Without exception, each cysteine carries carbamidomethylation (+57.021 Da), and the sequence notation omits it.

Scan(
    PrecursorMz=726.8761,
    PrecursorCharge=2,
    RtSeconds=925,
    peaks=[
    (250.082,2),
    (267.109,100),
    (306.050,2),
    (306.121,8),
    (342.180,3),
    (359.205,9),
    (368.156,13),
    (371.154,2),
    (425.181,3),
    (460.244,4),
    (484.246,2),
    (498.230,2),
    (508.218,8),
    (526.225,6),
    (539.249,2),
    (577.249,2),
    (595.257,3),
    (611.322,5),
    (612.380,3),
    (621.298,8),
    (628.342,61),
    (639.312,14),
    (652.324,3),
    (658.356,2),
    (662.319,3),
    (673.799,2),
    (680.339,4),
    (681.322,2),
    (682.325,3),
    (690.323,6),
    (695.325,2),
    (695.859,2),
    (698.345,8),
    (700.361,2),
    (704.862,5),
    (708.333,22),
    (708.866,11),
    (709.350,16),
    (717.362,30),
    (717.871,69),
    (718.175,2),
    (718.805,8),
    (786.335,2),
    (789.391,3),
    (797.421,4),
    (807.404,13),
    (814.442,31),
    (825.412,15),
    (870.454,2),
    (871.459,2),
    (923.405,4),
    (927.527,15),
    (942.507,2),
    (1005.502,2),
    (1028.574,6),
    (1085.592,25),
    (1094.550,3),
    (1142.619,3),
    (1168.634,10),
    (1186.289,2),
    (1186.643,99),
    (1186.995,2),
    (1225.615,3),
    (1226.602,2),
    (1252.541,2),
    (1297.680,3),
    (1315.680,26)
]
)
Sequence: HETGTLSVPATPSR - very strong, 99%
Modified residues: none
Monoisotopic mass: 1451.7369 Da
Bonds covered: 8 of 13
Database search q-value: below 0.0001
Protein's organism: Myxococcus xanthus
Observed mass: 1451.738 Da
Matched peaks: b2 (267.109); y12 (1186.643); prec-18^2+ (717.871); y6 (628.342); y8 (814.442); y13 (1315.680); y11 (1085.592); b7-18 (708.333); y9 (927.527); b8 (825.412); b6 (639.312); b3 (368.156); b8-18 (807.404); y12-18 (1168.634); y3 (359.205); b6-18 (621.298); b5-18 (508.218); y10 (1028.574); b5 (526.225); y8-17 (797.421); y3-17 (342.180); b4 (425.181); b11 (1094.550); y13-18 (1297.680); a5 (498.230)

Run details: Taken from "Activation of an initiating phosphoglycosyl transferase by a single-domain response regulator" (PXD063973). Sampled organism(s): Myxococcus xanthus DK 1622. Experimental condition: strain: DK1622 background; material: cells. The proteins were cleaved with trypsin. Fragmentation: HCD; instrument: Orbitrap Exploris 480.